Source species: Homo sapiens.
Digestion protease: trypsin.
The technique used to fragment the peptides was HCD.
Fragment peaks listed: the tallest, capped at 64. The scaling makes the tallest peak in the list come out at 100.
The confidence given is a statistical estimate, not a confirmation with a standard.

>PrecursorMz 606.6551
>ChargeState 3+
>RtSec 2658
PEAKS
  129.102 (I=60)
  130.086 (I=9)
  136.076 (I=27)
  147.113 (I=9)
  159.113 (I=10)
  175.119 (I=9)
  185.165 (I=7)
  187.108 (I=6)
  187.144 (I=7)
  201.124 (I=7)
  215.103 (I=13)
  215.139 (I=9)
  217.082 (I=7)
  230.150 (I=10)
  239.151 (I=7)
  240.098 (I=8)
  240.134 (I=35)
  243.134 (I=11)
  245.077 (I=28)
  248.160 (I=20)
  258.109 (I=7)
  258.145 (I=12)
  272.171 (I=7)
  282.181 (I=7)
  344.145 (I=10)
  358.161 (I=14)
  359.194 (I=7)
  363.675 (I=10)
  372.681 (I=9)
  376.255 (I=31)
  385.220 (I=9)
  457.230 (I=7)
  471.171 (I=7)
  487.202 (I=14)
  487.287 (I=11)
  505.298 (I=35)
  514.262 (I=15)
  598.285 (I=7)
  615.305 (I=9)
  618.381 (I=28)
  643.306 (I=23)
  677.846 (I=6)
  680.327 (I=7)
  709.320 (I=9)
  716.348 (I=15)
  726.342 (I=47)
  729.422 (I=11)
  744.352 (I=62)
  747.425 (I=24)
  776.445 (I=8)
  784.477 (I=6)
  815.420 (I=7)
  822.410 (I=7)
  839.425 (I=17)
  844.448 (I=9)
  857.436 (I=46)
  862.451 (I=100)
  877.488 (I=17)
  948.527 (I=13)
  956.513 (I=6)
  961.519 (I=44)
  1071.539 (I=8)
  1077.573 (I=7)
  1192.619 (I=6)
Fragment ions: {"129.102": "y1-H2O", "130.086": "y1-NH3", "147.113": "y1", "187.108": "internal-VD-CO", "187.144": "internal-TL-CO", "215.103": "internal-VD", "215.139": "internal-TL", "217.082": "internal-DE-CO", "230.150": "y2-H2O", "239.151": "b2-H2O", "240.098": "internal-QE-H2O", "240.134": "b2-NH3", "243.134": "internal-EI", "245.077": "internal-DE", "248.160": "y2", "258.109": "internal-QE", "258.145": "internal-EK", "344.145": "internal-VDE", "358.161": "internal-DEI", "359.194": "internal-EKT", "363.675": "b6-H2O^2", "372.681": "b6^2", "376.255": "y3", "385.220": "b3", "457.230": "internal-LVDE", "487.202": "internal-DEIE", "487.287": "y4-H2O", "505.298": "y4", "514.262": "b4", "615.305": "a5", "618.381": "y5", "643.306": "b5", "726.342": "b6-H2O", "744.352": "b6", "747.425": "y6", "839.425": "b7-H2O", "844.448": "y7-H2O", "857.436": "b7", "862.451": "y7", "961.519": "y8", "1071.539": "b9"}
ID: KQQEETLVDEIEKTK, very high, 99%
PTMs: none; Calculated monoisotopic mass: 1816.9418 Da; Error: +0.9 ppm; From protein: Structural maintenance of chromosomes protein 1B (SMC1B, Q8NDV3); Species: Homo sapiens; Neutral mass: 1816.943 Da; Order not shown by the fragments: K1-Q3